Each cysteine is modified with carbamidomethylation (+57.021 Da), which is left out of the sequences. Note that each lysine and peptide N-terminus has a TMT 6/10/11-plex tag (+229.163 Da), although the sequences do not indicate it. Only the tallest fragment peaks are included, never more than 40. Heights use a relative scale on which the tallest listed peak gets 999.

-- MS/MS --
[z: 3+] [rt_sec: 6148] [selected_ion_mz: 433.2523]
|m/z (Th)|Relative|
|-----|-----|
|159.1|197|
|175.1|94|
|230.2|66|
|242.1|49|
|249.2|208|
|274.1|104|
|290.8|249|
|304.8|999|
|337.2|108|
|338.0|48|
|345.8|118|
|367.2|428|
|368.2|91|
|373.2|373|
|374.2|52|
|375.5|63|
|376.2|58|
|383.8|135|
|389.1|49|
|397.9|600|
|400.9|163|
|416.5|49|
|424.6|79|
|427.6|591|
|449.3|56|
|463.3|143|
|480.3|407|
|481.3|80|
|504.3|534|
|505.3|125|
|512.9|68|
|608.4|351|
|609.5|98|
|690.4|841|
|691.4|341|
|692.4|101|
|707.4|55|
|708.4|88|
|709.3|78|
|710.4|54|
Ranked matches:
  HLQWMVVR [99%]
PTMs: only the fixed ones; Chemical formula: C57[13C]4H97N16[15N]O12S; Precursor error: +1.8 ppm; Backbone bonds with an ion: 7 of 7; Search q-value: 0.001; Species: Homo sapiens; Precursor neutral mass: 1296.735 Da
Annotated peaks: 159.1 [immonium W], 175.1 [y1], 274.1 [y2], 304.8 [b3²⁺], 345.8 [y5²⁺], 367.2 [b1], 368.2 [b1+i], 373.2 [y3], 374.2 [y3+i], 397.9 [b4²⁺], 427.6 [prec-H2O³⁺], 463.3 [b5²⁺], 480.3 [b2], 481.3 [b2+i], 504.3 [y4], 505.3 [y4+i], 512.9 [b6²⁺], 608.4 [b3], 609.5 [b3+i], 690.4 [y5], 691.4 [y5+i]

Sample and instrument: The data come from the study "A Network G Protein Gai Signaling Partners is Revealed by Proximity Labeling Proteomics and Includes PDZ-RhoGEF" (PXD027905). The sample was obtained from Homo sapiens. The digest was prepared with trypsin. Run on Orbitrap Fusion, fragmented with CID. The fragment scans are low resolution (about ±0.5 m/z).